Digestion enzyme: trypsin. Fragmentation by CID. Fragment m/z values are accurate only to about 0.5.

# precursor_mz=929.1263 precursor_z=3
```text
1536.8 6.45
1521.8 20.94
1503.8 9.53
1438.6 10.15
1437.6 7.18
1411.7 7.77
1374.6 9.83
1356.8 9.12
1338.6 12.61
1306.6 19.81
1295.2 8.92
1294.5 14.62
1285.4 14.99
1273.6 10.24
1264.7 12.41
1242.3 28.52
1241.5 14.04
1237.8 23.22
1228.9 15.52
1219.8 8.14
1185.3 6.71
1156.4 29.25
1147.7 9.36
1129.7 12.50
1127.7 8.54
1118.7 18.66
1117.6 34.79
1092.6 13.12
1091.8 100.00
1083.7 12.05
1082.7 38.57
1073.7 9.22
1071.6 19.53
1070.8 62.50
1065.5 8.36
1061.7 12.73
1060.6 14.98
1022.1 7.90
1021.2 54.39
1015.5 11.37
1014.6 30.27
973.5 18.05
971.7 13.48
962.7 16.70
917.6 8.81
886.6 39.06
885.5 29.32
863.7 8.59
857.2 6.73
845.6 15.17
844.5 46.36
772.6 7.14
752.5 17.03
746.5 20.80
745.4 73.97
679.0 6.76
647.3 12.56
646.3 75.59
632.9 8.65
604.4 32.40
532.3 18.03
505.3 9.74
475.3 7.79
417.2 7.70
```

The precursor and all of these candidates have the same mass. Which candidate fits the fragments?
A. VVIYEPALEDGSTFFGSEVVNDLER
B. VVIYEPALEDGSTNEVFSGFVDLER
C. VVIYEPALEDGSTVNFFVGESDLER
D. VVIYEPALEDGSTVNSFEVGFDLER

VVIYEPALEDGSTFFGSEVVNDLER, option A. Per candidate, the matched b and y ions number 25 for A, 16 for B, 16 for C and 17 for D.

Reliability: 0.99
Matched peaks: 417.2 (y3); 475.3 (b4); 532.3 (y4); 604.4 (b5); 632.9 (y11^2+); 646.3 (y5); 647.3 (y5 M+1); 679.0 (b13-H2O^2+); 745.4 (y6); 746.5 (y6 M+1); 752.5 (b14-H2O^2+); 772.6 (b7); 844.5 (y7); 845.6 (y7 M+1); 863.7 (b16^2+); 885.5 (b8); 886.6 (y16^2+); 962.7 (b18-H2O^2+); 971.7 (b18^2+); 973.5 (y8); 1014.6 (b9); 1015.5 (b9 M+1); 1021.2 (b19^2+); 1060.6 (y9); 1061.7 (y9 M+1); 1070.8 (b20^2+); 1082.7 (y20-H2O^2+); 1091.8 (y20^2+); 1117.6 (y10); 1118.7 (y10 M+1); 1127.7 (b21^2+); 1129.7 (b10); 1156.4 (y21^2+); 1185.3 (b22^2+); 1237.8 (y22^2+); 1241.5 (b23^2+); 1264.7 (y11); 1273.6 (b12); 1294.5 (y23^2+); 1374.6 (b13); 1411.7 (y12); 1521.8 (b14)